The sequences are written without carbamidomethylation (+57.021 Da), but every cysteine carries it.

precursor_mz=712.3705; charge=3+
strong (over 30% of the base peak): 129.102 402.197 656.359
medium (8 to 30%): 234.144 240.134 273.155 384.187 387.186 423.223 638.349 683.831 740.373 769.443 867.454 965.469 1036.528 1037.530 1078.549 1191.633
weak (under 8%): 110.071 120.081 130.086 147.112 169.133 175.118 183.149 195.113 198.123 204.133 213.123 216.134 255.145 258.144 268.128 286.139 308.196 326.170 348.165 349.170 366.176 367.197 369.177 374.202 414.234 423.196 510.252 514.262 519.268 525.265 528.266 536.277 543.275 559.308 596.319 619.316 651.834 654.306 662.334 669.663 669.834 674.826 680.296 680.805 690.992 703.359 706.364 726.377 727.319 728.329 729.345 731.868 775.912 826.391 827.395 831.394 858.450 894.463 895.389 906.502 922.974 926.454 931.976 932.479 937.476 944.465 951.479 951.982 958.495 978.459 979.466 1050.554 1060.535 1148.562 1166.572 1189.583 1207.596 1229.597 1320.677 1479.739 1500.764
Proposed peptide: GSKEPSTKEPSTHIPPLDSK [99%]
Mods: none | Formula: C92H151N25O33 | Theoretical neutral mass: 2134.0906 Da | Error: -0.4 ppm | Bond coverage: 11 of 19 | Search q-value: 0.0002 | Protein: Protein phosphatase 1 regulatory subunit 1A (PPP1R1A, Q13522) | Position in protein: 147-166 | Residues the ladder does not order: G1-K3, P5-K8, P10-T12, P16-L17
What each peak is: 110.071 is imm. H; 129.102 is y1-H2O; 130.086 is y1-NH3; 147.112 is y1; 195.113 is internal-PP; 216.134 is y2-H2O; 234.144 is y2; 240.134 is internal-KE-H2O; 255.145 is b3-H2O; 258.144 is internal-KE; 268.128 is internal-PST-H2O; 273.155 is b3; 286.139 is internal-PST; 308.196 is internal-IPP; 326.170 is internal-PLD; 349.170 is y3; 374.202 is a4; 384.187 is b4-H2O; 402.197 is b4; 414.234 is internal-PSTK; 423.196 is internal-PSTH; 423.223 is internal-PPLD; 510.252 is internal-PPLDS; 536.277 is internal-PSTHI; 543.275 is internal-PSTKE; 559.308 is y5; 596.319 is y11 2+; 638.349 is y6-H2O; 651.834 is y12-H2O 2+; 656.359 is y6; 674.826 is b13-H2O 2+; 683.831 is b13 2+; 706.364 is prec-H2O 3+; 740.373 is b14 2+; 769.443 is y7; 858.450 is y16-H2O 2+; 867.454 is y16 2+; 906.502 is y8; 922.974 is y17-H2O 2+; 926.454 is b9-H2O; 931.976 is y17 2+; 932.479 is y17 2+ isotope; 944.465 is b9; 951.479 is b18 2+; 951.982 is b18 2+ isotope; 1191.633 is y11; 1229.597 is b12; 1320.677 is y12; 1479.739 is b14

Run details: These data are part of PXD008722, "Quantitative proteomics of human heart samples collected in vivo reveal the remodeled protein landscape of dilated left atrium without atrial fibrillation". The sample material stems from Homo sapiens. Proteolysis: trypsin. Spectra were recorded on Q Exactive using HCD fragmentation.